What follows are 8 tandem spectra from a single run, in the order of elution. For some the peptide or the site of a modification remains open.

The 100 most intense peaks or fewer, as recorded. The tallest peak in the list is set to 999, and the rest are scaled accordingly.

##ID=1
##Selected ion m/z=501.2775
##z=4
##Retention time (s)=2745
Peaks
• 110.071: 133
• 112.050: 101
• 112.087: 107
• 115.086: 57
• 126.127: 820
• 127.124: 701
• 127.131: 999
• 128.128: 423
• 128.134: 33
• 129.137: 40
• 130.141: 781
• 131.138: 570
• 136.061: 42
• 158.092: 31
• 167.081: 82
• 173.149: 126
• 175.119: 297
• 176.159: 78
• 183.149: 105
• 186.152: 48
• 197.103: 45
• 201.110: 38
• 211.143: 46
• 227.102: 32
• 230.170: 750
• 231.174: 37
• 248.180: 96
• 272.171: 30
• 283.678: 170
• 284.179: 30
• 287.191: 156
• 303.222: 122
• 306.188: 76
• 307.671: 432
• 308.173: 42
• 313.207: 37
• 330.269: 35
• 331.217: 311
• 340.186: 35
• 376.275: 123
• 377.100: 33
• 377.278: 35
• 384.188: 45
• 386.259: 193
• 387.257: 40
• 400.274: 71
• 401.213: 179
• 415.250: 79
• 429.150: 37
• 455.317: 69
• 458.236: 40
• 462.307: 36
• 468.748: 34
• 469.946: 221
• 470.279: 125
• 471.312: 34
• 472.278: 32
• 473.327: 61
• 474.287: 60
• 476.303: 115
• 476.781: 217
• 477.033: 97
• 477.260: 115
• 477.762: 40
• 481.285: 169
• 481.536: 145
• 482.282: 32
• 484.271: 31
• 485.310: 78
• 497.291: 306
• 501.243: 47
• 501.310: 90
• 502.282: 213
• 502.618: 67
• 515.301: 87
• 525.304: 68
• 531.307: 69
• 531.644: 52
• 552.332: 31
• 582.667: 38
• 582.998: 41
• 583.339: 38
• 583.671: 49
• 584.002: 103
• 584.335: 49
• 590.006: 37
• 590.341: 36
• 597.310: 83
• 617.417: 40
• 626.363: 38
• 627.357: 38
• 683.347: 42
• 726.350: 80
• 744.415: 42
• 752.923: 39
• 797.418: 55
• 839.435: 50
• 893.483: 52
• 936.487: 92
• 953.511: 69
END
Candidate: [TMT6plex]-TPS[Phospho]PK[TMT6plex]PLEGRPER, 98%
Precursor mass error: -0.3 ppm
Measured neutral mass: 2001.081 Da
What each peak is: {"175.12": "y(1) +R", "401.21": "y(3) +PE", "201.11": "y(3)++", "307.67": "y(5)++ +GR", "953.51": "y(8) +PLE", "477.26": "y(8)++", "469.95": "y(10)+++ +PK[TMT6plex]", "331.22": "b(1) +[TMT6plex]-T", "158.09": "y(1)-NH3", "384.19": "y(3)-NH3", "597.31": "y(5)-NH3", "726.35": "y(6)-NH3", "839.44": "y(7)-NH3", "936.49": "y(8)-NH3", "468.75": "y(8)-NH3++", "497.29": "b(3)-H3PO4", "476.30": "b(5)-H3PO4++", "303.22": "a(1)", "400.27": "a(2)", "476.78": "parent-H3PO4++++", "340.19": "PLE internal", "112.09": "R-NH3 immonium", "230.17": "whole tag", "126.13": "reporter ion", "127.12": "reporter ion", "127.13": "reporter ion", "128.13": "reporter ion", "128.13": "reporter ion", "129.14": "reporter ion", "130.14": "reporter ion", "131.14": "reporter ion", "231.17": "whole tag iso1", "308.17": "y(5)++ iso1", "470.28": "y(10)+++ iso1", "477.03": "parent-H3PO4++++ iso1", "477.76": "y(8)++ iso1"}

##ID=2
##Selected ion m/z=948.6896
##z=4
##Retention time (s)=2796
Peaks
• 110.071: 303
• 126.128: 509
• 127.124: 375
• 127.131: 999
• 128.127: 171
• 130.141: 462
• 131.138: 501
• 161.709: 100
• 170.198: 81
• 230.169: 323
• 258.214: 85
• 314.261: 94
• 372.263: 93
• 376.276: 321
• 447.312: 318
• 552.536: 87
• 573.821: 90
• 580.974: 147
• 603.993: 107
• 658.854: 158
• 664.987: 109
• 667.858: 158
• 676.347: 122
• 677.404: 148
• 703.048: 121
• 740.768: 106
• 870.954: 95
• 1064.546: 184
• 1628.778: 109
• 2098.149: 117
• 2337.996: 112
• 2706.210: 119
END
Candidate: [TMT6plex]-K[TMT6plex]SPC[Carbamidomethyl]AGSTSLS[Phospho]HSPGC[Carbamidomethyl]SSTQGN[Deamidated]GENSTEAK[TMT6plex], 55% / [TMT6plex]-K[TMT6plex]SPC[Carbamidomethyl]AGSTSLSHS[Phospho]PGC[Carbamidomethyl]SSTQGNGENSTEAK[TMT6plex] as its M+1 isotope, 15% / [TMT6plex]-K[TMT6plex]SPC[Carbamidomethyl]AGSTS[Phospho]LSHSPGC[Carbamidomethyl]SSTQGNGENSTEAK[TMT6plex] as its M+1 isotope, 5%
Measured neutral mass: 3790.729 Da
What each peak is under the best match: {"376.28": "y(1) +K[TMT6plex]", "447.31": "y(2) +A", "677.40": "y(4) +TE", "1064.55": "y(8)", "573.82": "b(7)++", "667.86": "b(9)++ +TS", "664.99": "b(15)+++", "658.85": "b(9)-H2O++", "870.95": "b(13)-H3PO4++", "110.07": "H immonium", "230.17": "whole tag", "126.13": "reporter ion", "127.12": "reporter ion", "127.13": "reporter ion", "128.13": "reporter ion", "130.14": "reporter ion", "131.14": "reporter ion"}

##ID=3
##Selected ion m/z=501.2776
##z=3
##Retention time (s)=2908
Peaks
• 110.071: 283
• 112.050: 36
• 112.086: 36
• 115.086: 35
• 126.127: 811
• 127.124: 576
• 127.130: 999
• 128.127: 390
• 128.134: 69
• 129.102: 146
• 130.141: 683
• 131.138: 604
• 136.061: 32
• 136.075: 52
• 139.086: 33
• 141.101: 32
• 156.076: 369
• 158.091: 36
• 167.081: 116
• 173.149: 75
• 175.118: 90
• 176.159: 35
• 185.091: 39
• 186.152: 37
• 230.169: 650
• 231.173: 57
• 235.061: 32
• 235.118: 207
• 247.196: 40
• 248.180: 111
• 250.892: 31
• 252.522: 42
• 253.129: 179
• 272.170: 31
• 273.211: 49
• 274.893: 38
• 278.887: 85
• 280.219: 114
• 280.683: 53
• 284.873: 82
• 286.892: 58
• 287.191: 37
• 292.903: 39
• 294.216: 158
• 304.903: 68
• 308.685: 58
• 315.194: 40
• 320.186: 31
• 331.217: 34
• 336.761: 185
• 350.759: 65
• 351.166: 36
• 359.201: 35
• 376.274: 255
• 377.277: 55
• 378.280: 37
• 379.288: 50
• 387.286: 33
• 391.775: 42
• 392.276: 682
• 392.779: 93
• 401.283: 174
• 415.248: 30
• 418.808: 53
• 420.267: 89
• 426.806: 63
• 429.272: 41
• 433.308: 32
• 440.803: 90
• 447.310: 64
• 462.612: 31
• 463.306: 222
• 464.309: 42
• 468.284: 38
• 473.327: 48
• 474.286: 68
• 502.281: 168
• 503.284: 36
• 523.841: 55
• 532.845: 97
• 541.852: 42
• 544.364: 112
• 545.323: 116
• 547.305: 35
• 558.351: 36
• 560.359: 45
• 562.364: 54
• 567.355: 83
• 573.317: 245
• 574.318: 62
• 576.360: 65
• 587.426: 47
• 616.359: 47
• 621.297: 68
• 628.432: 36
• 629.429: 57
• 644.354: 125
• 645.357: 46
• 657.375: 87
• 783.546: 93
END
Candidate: [TMT6plex]-K[TMT6plex]IT[Phospho]PPSSPH, 95%
Precursor mass error: +0.2 ppm
Measured neutral mass: 1500.811 Da
What each peak is: {"156.08": "y(1) +H", "253.13": "y(2) +P", "621.30": "y(6)", "587.43": "b(1) +[TMT6plex]-K[TMT6plex]", "294.22": "b(1)++", "350.76": "b(2)++ +I", "235.12": "y(2)-H2O", "783.55": "b(3)-H3PO4", "392.28": "b(3)-H3PO4++", "440.80": "b(4)-H3PO4++", "532.85": "b(6)-H3PO4++", "573.32": "b(6)-NH3++", "576.36": "b(7)-H3PO4++", "110.07": "H immonium", "230.17": "whole tag", "126.13": "reporter ion", "127.12": "reporter ion", "127.13": "reporter ion", "128.13": "reporter ion", "128.13": "reporter ion", "130.14": "reporter ion", "131.14": "reporter ion", "231.17": "whole tag iso1", "392.78": "b(3)-H3PO4++ iso1"}

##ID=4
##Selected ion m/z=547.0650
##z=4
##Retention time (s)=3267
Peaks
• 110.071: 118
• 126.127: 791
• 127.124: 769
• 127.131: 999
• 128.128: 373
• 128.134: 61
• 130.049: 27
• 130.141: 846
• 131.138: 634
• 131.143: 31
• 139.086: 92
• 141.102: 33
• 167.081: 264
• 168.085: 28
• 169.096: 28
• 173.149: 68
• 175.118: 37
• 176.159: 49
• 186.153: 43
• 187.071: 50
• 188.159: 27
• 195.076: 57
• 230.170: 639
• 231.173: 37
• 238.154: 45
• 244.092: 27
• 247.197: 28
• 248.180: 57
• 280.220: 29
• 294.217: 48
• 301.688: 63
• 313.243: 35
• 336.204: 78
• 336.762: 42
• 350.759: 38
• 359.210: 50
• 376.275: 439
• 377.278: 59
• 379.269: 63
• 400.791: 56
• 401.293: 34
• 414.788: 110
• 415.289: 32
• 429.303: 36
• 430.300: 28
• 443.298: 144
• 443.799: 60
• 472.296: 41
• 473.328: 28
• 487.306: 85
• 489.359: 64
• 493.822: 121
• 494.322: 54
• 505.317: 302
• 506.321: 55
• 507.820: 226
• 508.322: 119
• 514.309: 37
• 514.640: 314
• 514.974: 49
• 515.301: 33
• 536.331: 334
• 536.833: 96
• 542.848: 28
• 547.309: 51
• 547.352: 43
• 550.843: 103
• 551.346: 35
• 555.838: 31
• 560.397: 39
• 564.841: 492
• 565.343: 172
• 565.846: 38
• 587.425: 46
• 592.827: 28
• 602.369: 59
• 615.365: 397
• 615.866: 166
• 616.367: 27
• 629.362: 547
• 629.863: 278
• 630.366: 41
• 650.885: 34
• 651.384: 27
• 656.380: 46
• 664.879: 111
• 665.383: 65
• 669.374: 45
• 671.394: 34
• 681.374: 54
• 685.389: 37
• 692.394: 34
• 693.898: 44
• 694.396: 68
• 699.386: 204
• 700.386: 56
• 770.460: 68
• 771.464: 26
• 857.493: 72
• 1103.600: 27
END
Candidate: [TMT6plex]-K[TMT6plex]LGAGEGGEASVS[Dehydrated]PEK[TMT6plex], 85%
Precursor mass error: -2.3 ppm
Measured neutral mass: 2184.231 Da
What each peak is: {"376.28": "y(1) +K[TMT6plex]", "505.32": "y(2) +E", "602.37": "y(3) +P", "301.69": "y(3)++", "671.39": "y(4) +S[Dehydrated]", "770.46": "y(5) +V", "857.49": "y(6) +S", "587.43": "b(1) +[TMT6plex]-K[TMT6plex]", "294.22": "b(1)++", "350.76": "b(2)++ +L", "379.27": "b(3)++ +G", "414.79": "b(4)++ +A", "443.30": "b(5)++ +G", "507.82": "b(6)++ +E", "536.33": "b(7)++ +G", "564.84": "b(8)++ +G", "629.36": "b(9)++ +E", "664.88": "b(10)++ +A", "487.31": "y(2)-H2O", "555.84": "b(8)-H2O++", "699.39": "b(11)-H2O++", "139.09": "S[Dehydrated]P-CO internal", "141.10": "VS[Dehydrated]-CO internal", "167.08": "S[Dehydrated]P internal", "169.10": "VS[Dehydrated] internal", "187.07": "GE internal", "244.09": "GEG internal", "230.17": "whole tag", "126.13": "reporter ion", "127.12": "reporter ion", "127.13": "reporter ion", "128.13": "reporter ion", "128.13": "reporter ion", "130.14": "reporter ion", "131.14": "reporter ion", "131.14": "reporter ion", "168.09": "S[Dehydrated]P internal iso1", "231.17": "whole tag iso1", "377.28": "y(1) iso1", "415.29": "b(4)++ iso1", "443.80": "b(5)++ iso1", "506.32": "y(2) iso1", "508.32": "b(6)++ iso1", "536.83": "b(7)++ iso1", "565.34": "b(8)++ iso1", "565.85": "b(8)++ iso2", "629.86": "b(9)++ iso1", "630.37": "b(9)++ iso2", "665.38": "b(10)++ iso1", "771.46": "y(5) iso1"}

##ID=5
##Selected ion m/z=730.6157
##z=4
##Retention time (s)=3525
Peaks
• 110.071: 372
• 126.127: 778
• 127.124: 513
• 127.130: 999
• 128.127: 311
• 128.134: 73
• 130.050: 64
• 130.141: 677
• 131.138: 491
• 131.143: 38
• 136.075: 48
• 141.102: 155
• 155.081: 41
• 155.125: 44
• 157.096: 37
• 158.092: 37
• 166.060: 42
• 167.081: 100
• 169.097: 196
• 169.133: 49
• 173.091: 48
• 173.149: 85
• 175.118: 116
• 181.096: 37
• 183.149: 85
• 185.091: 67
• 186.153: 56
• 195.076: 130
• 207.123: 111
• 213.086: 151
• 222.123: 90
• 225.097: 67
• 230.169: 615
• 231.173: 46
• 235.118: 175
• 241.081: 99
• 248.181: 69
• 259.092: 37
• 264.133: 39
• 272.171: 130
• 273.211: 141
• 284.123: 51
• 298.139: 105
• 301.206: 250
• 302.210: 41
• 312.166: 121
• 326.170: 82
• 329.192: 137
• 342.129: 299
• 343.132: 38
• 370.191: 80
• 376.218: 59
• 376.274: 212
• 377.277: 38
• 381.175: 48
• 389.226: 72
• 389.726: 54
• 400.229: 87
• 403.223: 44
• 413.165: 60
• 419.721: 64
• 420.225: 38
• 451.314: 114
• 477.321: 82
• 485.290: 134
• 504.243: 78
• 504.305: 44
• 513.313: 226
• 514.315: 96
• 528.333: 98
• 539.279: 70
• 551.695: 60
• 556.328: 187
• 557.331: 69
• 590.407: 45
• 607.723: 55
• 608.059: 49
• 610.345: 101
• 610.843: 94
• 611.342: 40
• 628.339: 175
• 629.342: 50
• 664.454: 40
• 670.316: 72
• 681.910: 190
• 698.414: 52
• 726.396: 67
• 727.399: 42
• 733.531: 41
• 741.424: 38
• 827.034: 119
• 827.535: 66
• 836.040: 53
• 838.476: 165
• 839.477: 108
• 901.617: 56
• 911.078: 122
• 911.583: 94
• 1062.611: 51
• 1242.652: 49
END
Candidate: [TMT6plex]-APSATS[Phospho]PSGQLPHHSSTQPLDLAPGR as its M+1 isotope, 60% / [TMT6plex]-APSAT[Phospho]SPSGQLPHHSSTQPLDLAPGR as its M+1 isotope, 10% / [TMT6plex]-APSATSPSGQLPHHS[Phospho]STQPLDLAPGR as its M+1 isotope, 5% / [TMT6plex]-APSATSPSGQLPHHSS[Phospho]TQPLDLAPGR as its M+1 isotope, 5%
Positional isomers that this scan does not fully resolve.
Measured neutral mass: 2918.434 Da (M+1 peak)
What each peak is under the best match: {"175.12": "y(1) +R", "329.19": "y(3) +PG", "400.23": "y(4) +A", "513.31": "y(5) +L", "628.34": "y(6) +D", "741.42": "y(7) +L", "838.48": "y(8) +P", "301.21": "b(1) +[TMT6plex]-A", "485.29": "b(3) +PS", "556.33": "b(4) +A", "158.09": "y(1)-NH3", "312.17": "y(3)-NH3", "726.40": "b(6)-H3PO4", "273.21": "a(1)", "528.33": "a(4)", "326.17": "PLD internal", "110.07": "H immonium", "230.17": "whole tag", "126.13": "reporter ion", "127.12": "reporter ion", "127.13": "reporter ion", "128.13": "reporter ion", "128.13": "reporter ion", "130.14": "reporter ion", "131.14": "reporter ion", "131.14": "reporter ion", "231.17": "whole tag iso1", "302.21": "b(1) iso1", "514.32": "y(5) iso1", "557.33": "b(4) iso1", "629.34": "y(6) iso1", "727.40": "b(6)-H3PO4 iso1", "839.48": "y(8) iso1"}

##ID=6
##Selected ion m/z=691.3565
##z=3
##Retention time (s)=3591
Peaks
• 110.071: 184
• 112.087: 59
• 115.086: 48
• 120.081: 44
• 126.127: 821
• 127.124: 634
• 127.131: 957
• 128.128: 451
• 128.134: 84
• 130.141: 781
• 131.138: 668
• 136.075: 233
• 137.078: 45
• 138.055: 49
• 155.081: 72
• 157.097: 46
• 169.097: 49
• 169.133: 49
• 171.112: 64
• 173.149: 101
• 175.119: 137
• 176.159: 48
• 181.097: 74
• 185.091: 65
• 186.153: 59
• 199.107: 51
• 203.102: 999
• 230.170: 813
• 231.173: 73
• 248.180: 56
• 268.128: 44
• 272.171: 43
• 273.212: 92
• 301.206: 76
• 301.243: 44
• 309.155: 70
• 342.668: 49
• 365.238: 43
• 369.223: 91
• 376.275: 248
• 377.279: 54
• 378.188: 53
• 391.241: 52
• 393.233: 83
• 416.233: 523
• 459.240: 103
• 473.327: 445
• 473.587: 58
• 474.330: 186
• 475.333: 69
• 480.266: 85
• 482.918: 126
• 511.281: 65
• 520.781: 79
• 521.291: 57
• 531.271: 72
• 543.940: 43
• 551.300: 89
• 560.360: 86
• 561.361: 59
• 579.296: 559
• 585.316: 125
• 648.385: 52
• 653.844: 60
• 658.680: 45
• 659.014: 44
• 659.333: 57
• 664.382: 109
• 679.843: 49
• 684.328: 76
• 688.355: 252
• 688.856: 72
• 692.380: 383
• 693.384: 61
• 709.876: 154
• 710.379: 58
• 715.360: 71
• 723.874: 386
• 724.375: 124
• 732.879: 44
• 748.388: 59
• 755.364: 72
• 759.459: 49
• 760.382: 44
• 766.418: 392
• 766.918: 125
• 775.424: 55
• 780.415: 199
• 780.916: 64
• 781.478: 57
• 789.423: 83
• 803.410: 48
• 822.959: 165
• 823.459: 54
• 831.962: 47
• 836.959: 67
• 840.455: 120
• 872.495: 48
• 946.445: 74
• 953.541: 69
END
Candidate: [TMT6plex]-ADYIPSHRHS[Phospho]AIIVPS, 98%
Precursor mass error: +1.1 ppm
Measured neutral mass: 2071.048 Da
What each peak is: {"203.10": "y(2) +PS", "301.21": "b(1) +[TMT6plex]-A", "416.23": "b(2) +D", "579.30": "b(3) +Y", "585.32": "b(8)++", "653.84": "b(9)++ +H", "185.09": "y(2)-H2O", "688.36": "b(10)-H3PO4++", "723.87": "b(11)-H3PO4++", "780.42": "b(12)-H3PO4++", "836.96": "b(13)-H3PO4++", "273.21": "a(1)", "551.30": "a(3)", "110.07": "H immonium", "112.09": "R-NH3 immonium", "136.08": "Y immonium", "230.17": "whole tag", "126.13": "reporter ion", "127.12": "reporter ion", "127.13": "reporter ion", "128.13": "reporter ion", "128.13": "reporter ion", "130.14": "reporter ion", "131.14": "reporter ion", "137.08": "Y immonium iso1", "231.17": "whole tag iso1", "688.86": "b(10)-H3PO4++ iso1", "724.38": "b(11)-H3PO4++ iso1", "780.92": "b(12)-H3PO4++ iso1"}

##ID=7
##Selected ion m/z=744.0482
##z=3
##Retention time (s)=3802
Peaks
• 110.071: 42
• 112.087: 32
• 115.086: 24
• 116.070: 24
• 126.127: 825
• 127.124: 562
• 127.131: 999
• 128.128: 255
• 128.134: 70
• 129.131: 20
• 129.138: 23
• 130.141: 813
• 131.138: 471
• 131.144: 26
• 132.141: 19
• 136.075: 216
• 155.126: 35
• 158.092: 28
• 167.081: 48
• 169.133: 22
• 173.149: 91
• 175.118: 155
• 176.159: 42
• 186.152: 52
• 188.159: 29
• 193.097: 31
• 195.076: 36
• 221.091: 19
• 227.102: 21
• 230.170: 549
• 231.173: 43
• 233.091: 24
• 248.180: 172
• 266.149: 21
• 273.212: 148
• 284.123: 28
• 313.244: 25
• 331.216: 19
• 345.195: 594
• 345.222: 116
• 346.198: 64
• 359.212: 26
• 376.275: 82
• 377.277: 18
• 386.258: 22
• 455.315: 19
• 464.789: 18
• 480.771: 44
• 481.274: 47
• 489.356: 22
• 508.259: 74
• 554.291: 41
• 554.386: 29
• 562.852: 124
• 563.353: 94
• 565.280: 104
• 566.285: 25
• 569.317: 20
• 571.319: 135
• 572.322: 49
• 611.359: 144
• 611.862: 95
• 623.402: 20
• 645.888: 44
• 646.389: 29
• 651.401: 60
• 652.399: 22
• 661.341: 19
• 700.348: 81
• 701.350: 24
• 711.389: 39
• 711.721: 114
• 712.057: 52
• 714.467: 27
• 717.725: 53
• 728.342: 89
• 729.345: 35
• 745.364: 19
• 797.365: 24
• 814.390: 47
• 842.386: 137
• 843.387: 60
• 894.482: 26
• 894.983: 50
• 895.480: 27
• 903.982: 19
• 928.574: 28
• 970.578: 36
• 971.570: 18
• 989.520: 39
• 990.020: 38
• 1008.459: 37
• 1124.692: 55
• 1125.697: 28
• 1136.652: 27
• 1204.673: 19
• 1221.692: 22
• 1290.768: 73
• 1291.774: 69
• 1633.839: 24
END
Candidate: [TMT6plex]-NYGYNPS[Phospho]PVK[TMT6plex]PEGLR as its M+1 isotope, 55%
Measured neutral mass: 2229.123 Da (M+1 peak)
What each peak is: {"175.12": "y(1) +R", "345.22": "y(3) +GL", "571.32": "y(5) +PE", "928.57": "y(6) +K[TMT6plex]", "464.79": "y(6)++", "1124.69": "y(8) +PV", "562.85": "y(8)++", "158.09": "y(1)-NH3", "554.29": "y(5)-NH3", "1290.77": "y(10)-H3PO4", "645.89": "y(10)-H3PO4++", "894.48": "y(14)-H3PO4++", "284.12": "PEG internal", "554.39": "PVK[TMT6plex] internal", "112.09": "R-NH3 immonium", "136.08": "Y immonium", "230.17": "whole tag", "126.13": "reporter ion", "127.12": "reporter ion", "127.13": "reporter ion", "128.13": "reporter ion", "128.13": "reporter ion", "129.13": "reporter ion", "129.14": "reporter ion", "130.14": "reporter ion", "131.14": "reporter ion", "131.14": "reporter ion", "132.14": "reporter ion iso1", "231.17": "whole tag iso1", "563.35": "y(8)++ iso1", "572.32": "y(5) iso1", "646.39": "y(10)-H3PO4++ iso1", "894.98": "y(14)-H3PO4++ iso1", "895.48": "y(14)-H3PO4++ iso2", "1125.70": "y(8) iso1", "1291.77": "y(10)-H3PO4 iso1"}

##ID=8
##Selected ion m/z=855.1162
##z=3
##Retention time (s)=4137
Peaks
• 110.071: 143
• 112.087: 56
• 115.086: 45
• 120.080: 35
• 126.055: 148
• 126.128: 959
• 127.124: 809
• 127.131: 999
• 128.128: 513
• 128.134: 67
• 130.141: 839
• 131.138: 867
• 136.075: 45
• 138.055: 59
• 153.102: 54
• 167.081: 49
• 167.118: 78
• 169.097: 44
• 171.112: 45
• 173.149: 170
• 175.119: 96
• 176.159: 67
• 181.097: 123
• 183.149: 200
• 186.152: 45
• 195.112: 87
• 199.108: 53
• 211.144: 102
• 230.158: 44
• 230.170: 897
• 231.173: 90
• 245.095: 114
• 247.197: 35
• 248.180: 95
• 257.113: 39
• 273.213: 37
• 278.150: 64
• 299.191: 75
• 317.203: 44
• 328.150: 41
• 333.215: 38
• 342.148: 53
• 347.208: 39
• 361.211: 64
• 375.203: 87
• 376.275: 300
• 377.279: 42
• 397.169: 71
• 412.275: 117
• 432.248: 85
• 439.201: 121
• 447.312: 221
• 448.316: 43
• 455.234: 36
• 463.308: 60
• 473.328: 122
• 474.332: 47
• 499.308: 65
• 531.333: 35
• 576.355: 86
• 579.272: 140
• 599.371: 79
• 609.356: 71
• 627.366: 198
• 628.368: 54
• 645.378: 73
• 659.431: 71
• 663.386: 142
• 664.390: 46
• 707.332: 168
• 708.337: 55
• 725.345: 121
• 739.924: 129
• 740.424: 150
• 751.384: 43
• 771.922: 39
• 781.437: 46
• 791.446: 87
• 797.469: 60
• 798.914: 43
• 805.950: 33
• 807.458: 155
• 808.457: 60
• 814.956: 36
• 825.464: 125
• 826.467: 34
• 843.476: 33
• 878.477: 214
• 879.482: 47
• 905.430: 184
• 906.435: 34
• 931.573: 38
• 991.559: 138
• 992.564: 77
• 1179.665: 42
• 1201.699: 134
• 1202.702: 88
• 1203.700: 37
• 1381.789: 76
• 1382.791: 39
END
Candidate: [TMT6plex]-S[Phospho]LSQPTPPPM[Oxidation]PILSQSEAK[TMT6plex] as its M+1 isotope, 90% / [TMT6plex]-SLS[Phospho]QPTPPPM[Oxidation]PILSQSEAK[TMT6plex] as its M+1 isotope, 10%
Positional isomers that this scan does not fully resolve.
Measured neutral mass: 2562.327 Da (M+1 peak)
What each peak is under the best match: {"376.28": "y(1) +K[TMT6plex]", "447.31": "y(2) +A", "576.36": "y(3) +E", "663.39": "y(4) +S", "791.45": "y(5) +Q", "878.48": "y(6) +S", "991.56": "y(7) +L", "1201.70": "y(9) +PI", "771.92": "y(12)++ +PPM[Oxidation]", "397.17": "b(1) +[TMT6plex]-S[Phospho]", "725.35": "b(4) +LSQ", "645.38": "y(4)-H2O", "1381.79": "y(11)-CH4SO", "739.92": "y(12)-CH4SO++", "412.28": "b(2)-H3PO4", "499.31": "b(3)-H3PO4", "579.27": "b(3)-H2O", "627.37": "b(4)-H3PO4", "707.33": "b(4)-H2O", "825.46": "b(6)-H3PO4", "905.43": "b(6)-H2O", "342.15": "PPM[Oxidation] internal", "439.20": "PPPM[Oxidation] internal", "455.23": "PM[Oxidation]PI internal", "230.17": "whole tag", "126.13": "reporter ion", "127.12": "reporter ion", "127.13": "reporter ion", "128.13": "reporter ion", "128.13": "reporter ion", "130.14": "reporter ion", "131.14": "reporter ion", "231.17": "whole tag iso1", "377.28": "y(1) iso1", "448.32": "y(2) iso1", "628.37": "b(4)-H3PO4 iso1", "664.39": "y(4) iso1", "708.34": "b(4)-H2O iso1", "740.42": "y(12)-CH4SO++ iso1", "826.47": "b(6)-H3PO4 iso1", "879.48": "y(6) iso1", "906.44": "b(6)-H2O iso1", "992.56": "y(7) iso1", "1202.70": "y(9) iso1", "1203.70": "y(9) iso2", "1382.79": "y(11)-CH4SO iso1"}

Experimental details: Derived from Homo sapiens. Protease for the digest: trypsin. MS instrument: Q Exactive.